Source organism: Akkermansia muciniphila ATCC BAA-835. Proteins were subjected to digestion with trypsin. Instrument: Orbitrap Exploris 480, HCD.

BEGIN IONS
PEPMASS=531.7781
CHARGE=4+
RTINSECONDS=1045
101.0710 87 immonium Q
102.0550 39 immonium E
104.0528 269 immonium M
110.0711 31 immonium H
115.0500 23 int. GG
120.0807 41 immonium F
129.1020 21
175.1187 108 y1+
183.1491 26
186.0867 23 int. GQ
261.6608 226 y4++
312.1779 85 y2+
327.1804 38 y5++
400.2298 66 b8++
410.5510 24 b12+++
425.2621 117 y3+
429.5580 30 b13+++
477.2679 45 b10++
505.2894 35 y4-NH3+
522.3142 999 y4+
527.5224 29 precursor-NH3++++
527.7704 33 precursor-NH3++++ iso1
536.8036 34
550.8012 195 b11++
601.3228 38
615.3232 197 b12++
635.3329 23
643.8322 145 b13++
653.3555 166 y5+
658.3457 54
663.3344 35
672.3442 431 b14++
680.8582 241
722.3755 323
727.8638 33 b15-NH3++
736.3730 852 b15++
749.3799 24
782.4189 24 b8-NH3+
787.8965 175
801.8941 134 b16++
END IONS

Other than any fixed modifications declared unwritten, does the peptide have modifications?
No modification to report.

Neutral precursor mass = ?
From (m/z − 1.00728) × 4 we get 2123.083 Da.

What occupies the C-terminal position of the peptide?
The residue is arginine (R).

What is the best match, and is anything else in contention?
  ARSGGTIRPGFEGGQMPLHR - confident

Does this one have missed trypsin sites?
Missed cleavage count: 1; located after R2.

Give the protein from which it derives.
Large ribosomal subunit protein uL15 (rplO, B2UQM8), residues 41 to 60.

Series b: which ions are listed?
b8, b10, b11, b12, b13, b14, b15 and b16.

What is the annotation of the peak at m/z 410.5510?
m/z 410.5510 is labelled b12+++, which refers to the first 12 residues (ARSGGTIRPGFE), charge 3+.